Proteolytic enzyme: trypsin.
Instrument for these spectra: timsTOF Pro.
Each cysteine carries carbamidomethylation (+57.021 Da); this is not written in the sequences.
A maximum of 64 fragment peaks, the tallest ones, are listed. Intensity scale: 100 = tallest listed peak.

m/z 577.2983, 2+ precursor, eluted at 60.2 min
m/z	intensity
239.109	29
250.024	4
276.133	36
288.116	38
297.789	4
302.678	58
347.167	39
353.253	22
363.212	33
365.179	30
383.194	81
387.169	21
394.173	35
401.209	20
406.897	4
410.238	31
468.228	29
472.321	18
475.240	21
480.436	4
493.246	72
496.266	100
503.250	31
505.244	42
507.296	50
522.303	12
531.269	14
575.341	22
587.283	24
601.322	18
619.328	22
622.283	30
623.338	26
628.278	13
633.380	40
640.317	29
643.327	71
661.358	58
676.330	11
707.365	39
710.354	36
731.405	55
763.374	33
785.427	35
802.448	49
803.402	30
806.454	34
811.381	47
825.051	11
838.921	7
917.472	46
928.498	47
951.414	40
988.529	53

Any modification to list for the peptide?
No modifications to list.

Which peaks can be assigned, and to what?
365.18 = y3, 383.19 = b4-H2O, 401.21 = b4, 493.25 = y4, 640.32 = y5, 661.36 = b6, 917.47 = b8, 988.53 = b9

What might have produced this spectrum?
DALTLFQQAF
Confidence in the match: very strong, 99%

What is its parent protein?
Iron complex outermembrane recepter protein (SAMN05444388_101451, A0A1M5GK54), residues 716 to 725 (not unique: other genes encoding it, 1).

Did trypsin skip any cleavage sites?
Missed sites: 0.